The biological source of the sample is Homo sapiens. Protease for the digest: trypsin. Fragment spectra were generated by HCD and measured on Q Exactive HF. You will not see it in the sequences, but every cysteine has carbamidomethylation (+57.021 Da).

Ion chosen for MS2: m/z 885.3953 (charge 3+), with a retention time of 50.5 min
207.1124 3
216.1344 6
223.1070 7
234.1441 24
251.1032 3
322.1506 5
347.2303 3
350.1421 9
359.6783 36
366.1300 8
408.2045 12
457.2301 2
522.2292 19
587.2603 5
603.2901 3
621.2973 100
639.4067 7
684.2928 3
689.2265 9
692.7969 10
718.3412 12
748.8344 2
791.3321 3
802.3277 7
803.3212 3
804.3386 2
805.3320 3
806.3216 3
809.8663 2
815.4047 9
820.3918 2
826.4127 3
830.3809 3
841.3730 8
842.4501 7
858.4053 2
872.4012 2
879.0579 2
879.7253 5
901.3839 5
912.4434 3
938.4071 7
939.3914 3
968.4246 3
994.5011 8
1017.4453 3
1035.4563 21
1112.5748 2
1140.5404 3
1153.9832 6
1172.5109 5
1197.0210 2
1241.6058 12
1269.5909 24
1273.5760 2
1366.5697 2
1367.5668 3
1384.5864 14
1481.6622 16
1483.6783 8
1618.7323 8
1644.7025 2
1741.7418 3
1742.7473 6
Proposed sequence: RSYDVPPPPMEPDHPFY[Phospho]SNISK picked at isotope +1
Match confidence: 0.99
Mods: phosphorylation on Y17 | Elemental formula: C117H170N29O38PS | Share of listed intensity explained: 78% | Bonds covered: 13 of 21 | Residues the ladder does not order: R1-D4, P9-M10, P12-D13, Y17-N19, S21-K22
Interpreted peaks:
| m/z | ion |
|---|---|
| 216.1344 | y2-H2O |
| 223.1070 | SY-CO internal |
| 234.1441 | y2 |
| 251.1032 | SY internal |
| 347.2303 | y3 |
| 350.1421 | PDH internal |
| 359.6783 | b6^2 |
| 366.1300 | SYD internal |
| 408.2045 | b7^2 |
| 522.2292 | b4 |
| 603.2901 | b5-H2O |
| 621.2973 | b5 |
| 684.2928 | y11-NH3^2 |
| 689.2265 | PFY[Phospho]SN internal |
| 692.7969 | y11^2 |
| 718.3412 | b6 |
| 791.3321 | y6 |
| 809.8663 | b14^2 |
| 815.4047 | b7 |
| 858.4053 | b15^2 |
| 879.0579 | precursor-H2O^3 |
| 912.4434 | b8 |
| 938.4071 | y7 |
| 968.4246 | y16^2 |
| 1017.4453 | y8-H2O |
| 1035.4563 | y8 |
| 1140.5404 | b10 |
| 1153.9832 | b19^2 |
| 1172.5109 | y9 |
| 1197.0210 | y20-NH3^2 |
| 1269.5909 | b11 |
| 1366.5697 | y11-H2O |
| 1367.5668 | y11-NH3 |
| 1384.5864 | y11 |
| 1481.6622 | b13 |
| 1618.7323 | b14 |
| 1741.7418 | y14 |
| 1742.7473 | y14 M+1 |